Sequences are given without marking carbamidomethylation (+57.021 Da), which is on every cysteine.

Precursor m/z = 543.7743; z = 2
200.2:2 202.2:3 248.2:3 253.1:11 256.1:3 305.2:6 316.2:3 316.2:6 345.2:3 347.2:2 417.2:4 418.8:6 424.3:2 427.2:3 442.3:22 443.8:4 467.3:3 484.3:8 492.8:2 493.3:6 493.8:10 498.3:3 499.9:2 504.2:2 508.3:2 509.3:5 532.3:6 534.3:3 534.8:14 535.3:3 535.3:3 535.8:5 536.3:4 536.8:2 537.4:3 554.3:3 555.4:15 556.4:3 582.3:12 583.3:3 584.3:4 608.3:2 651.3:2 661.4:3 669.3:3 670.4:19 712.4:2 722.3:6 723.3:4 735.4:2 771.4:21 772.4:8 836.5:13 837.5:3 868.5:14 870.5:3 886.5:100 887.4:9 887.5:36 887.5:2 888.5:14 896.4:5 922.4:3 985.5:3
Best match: TVDTDIHSAK
Posterior probability: 99%
Runners-up: none
Theoretical neutral mass: 1085.5353 Da; Precursor error: -1.2 ppm; Share of listed intensity explained: 57%; Backbone bonds with an ion: 7 of 9; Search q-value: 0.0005; Protein match: Aminopeptidase 2, mitochondrial (APE2, P32454); Position in protein: 146-155; Protein's organism: Saccharomyces cerevisiae
What each peak is:
y2-H2O: 200.2
y3: 305.2
b3: 316.2
b4: 417.2
y4-H2O: 424.3
y4: 442.3
y8 2+: 443.8
y9-H2O 2+: 484.3
y9 2+: 493.3
a5: 504.2
b5: 532.3
precursor-H2O 2+: 534.8
y5: 555.4
y5 isotope: 556.4
y6: 670.4
y7: 771.4
y7 isotope: 772.4
y8-H2O: 868.5
y8: 886.5
y8 isotope: 887.4
b9-H2O: 922.4
y9: 985.5

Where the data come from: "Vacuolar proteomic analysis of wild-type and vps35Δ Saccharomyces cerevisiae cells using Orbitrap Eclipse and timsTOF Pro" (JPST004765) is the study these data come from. The sample material stems from Saccharomyces cerevisiae. Digestion: trypsin. Fragments were measured at unit resolution, so match them within 0.5 m/z.